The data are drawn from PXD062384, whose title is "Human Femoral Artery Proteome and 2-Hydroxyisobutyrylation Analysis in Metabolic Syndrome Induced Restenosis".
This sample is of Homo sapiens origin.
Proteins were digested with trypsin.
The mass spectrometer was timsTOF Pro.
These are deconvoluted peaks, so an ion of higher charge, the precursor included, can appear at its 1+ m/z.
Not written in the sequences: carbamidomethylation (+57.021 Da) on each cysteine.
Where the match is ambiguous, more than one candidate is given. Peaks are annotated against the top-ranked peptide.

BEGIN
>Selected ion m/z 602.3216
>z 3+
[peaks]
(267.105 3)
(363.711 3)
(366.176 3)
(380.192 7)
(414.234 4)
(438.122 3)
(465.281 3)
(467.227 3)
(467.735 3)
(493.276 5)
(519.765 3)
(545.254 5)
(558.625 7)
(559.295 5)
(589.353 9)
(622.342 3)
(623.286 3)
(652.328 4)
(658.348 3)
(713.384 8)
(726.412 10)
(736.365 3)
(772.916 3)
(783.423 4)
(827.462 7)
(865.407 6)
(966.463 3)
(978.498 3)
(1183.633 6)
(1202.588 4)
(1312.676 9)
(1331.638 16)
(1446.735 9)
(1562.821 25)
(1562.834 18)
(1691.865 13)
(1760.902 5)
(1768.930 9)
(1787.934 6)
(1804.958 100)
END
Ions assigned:
mz,ion
589.353,y5
726.412,y6 +H
363.711,y6^2
827.462,y7 +T
414.234,y7^2
1183.633,y10 +NEL
1312.676,y11 +E
713.384,y12^2 +L
1562.821,y13 +H
1691.865,y14 +Q[Deamidated]
380.192,b3 +LQ[Deamidated]H
493.276,b4 +L
736.365,b6 +EN
865.407,b7 +E
978.498,b8 +L
1331.638,b11 +THD
772.916,y13-H2O^2
465.281,a4
366.176,int. HDI
467.227,int. LTHD
Best candidate: LQ[Deamidated]HLENELTHDIITK (95%)
Modified residues: deamidation on Q2
Elemental formula: C79H129N21O27
Precursor error: +3.5 ppm
Bond coverage: 11 of 14
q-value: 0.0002
Protein match: Alpha-1-antitrypsin (SERPINA1, P01009)
Position in protein: 284-298
Species: Homo sapiens
Neutral mass: 1803.943 Da
Order not shown by the fragments: I12-K15